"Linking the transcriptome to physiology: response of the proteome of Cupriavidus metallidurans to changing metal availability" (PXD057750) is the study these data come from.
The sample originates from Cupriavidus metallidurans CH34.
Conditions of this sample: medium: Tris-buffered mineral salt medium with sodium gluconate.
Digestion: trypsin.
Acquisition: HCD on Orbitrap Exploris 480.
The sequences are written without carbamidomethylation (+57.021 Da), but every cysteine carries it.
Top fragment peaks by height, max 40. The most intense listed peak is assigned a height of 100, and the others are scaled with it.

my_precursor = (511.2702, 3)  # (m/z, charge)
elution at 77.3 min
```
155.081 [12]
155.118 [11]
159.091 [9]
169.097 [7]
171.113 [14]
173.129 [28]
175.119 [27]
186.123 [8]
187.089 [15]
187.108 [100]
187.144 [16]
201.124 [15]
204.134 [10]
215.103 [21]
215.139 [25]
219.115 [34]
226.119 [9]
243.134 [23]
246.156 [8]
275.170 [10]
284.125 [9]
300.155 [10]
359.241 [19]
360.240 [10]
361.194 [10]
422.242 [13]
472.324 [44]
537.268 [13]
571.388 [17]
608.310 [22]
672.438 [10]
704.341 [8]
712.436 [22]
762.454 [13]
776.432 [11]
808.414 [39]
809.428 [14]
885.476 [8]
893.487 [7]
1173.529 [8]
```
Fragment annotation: 175.12 y1 +R, 246.16 y2 +A, 359.24 y3 +L, 472.32 y4 +L, 571.39 y5 +V, 672.44 y6 +T, 243.13 b2 +LE, 215.14 a2
First choice: LEVGSDDGSTVLLAR (high, 99%)
Monoisotopic mass: 1530.7890 Da; Precursor mass error: -0.1 ppm; Intensity explained: 24%; Bond coverage: 7 of 14; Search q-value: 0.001; Protein: NAD binding site:FAD dependent oxidoreductase (Rmet_1140, Q1LPA0); Location: 184-198; Organism: Cupriavidus metallidurans; Residues whose order the peaks leave open: L1-E2, V3-S9